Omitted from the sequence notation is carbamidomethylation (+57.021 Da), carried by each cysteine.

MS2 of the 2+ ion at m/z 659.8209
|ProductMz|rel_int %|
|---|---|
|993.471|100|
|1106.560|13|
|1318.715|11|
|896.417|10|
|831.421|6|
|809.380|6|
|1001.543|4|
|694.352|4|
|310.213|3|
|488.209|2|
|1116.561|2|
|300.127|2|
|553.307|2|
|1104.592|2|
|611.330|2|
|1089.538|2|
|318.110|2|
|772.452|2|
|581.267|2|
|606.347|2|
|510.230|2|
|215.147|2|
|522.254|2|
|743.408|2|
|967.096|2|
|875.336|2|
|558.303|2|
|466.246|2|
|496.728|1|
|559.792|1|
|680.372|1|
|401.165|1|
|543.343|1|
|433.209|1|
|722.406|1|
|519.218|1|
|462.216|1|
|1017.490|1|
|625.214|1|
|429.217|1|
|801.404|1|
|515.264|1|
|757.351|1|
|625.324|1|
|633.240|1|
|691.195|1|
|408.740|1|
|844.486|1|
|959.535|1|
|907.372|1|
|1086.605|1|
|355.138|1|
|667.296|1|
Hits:
1) MADGLDADEIIR 90%
Mods: none; Chemical formula: C54H91N15O21S; Calculated monoisotopic mass: 1317.6235 Da; Intensity explained: 7%; Bond coverage: 3 of 11; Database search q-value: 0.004; Neutral mass: 1317.627 Da
Peak assignments: y7 at 831.421 | y9 at 1001.543 | b5 at 488.209 | y10 at 1116.561 | b3 at 318.110

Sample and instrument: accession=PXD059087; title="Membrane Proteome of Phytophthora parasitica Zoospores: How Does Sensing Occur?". Sample origin: Phytophthora nicotianae. Sample conditions: material: zoospore flagella membrane fraction; time: zoospore stage; medium: V8 liquid medium, then 2% water agar for 7 days, zoospores released in water; extract: membrane-enriched (Mem-PER), SDS-PAGE gel band in-gel tryptic digest. Digestion was done with trypsin. The measurements were made on timsTOF Pro.